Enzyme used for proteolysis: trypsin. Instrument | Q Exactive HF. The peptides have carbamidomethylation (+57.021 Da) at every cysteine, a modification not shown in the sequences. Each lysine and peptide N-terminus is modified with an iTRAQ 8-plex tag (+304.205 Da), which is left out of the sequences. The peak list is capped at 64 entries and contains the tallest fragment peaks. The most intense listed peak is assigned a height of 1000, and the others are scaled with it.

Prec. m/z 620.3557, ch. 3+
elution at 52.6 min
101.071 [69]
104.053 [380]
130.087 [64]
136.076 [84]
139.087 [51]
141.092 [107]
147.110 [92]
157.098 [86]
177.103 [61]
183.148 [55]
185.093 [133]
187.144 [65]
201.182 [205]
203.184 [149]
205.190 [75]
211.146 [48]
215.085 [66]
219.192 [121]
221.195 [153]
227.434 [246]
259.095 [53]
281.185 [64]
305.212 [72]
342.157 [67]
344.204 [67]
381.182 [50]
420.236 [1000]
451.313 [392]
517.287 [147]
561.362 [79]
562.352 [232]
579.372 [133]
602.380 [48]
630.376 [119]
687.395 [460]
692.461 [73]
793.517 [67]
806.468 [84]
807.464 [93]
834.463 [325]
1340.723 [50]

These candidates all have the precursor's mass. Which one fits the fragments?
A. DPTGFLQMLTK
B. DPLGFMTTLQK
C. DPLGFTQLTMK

Candidate B.

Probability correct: 0.99
Peak assignments:
- immonium Q, 101.071
- immonium M, 104.053
- tag ion, 305.212
- b(1), 420.236
- y(1), 451.313
- b(2), 517.287
- y(2)-H2O, 561.362
- y(2)-NH3, 562.352
- y(2), 579.372
- a(3), 602.380
- b(3), 630.376
- b(4), 687.395
- y(3), 692.461
- y(4), 793.517
- a(5), 806.468
- b(5), 834.463